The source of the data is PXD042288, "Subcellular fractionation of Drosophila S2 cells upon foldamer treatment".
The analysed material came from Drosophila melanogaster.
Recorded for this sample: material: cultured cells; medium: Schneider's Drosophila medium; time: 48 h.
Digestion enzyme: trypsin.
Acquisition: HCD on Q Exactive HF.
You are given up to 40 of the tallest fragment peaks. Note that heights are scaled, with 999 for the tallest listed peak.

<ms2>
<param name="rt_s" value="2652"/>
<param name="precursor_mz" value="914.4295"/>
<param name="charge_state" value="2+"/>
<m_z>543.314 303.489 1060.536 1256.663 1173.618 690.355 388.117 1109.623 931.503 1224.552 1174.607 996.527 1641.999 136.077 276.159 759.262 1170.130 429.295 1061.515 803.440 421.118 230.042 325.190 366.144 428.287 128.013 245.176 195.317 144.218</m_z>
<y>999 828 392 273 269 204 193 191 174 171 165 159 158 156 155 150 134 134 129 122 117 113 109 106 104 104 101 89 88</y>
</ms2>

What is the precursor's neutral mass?
By the relation M = (m/z − 1.00728) × 2, M is 1826.844 Da.

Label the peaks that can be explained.
| m/z | ion |
|---|---|
| 543.31 | y5 |
| 1060.54 | y9 |
| 1256.66 | y11-CH4SO |
| 1173.62 | y10 |
| 690.36 | y6 |
| 1109.62 | y10-CH4SO |
| 931.50 | y8 |
| 136.08 | immonium Y |
| 276.16 | y2 |
| 803.44 | y7 |

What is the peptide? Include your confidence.
YSQEM[Oxidation]LEQLM[Oxidation]PAVEK (confidence 99%)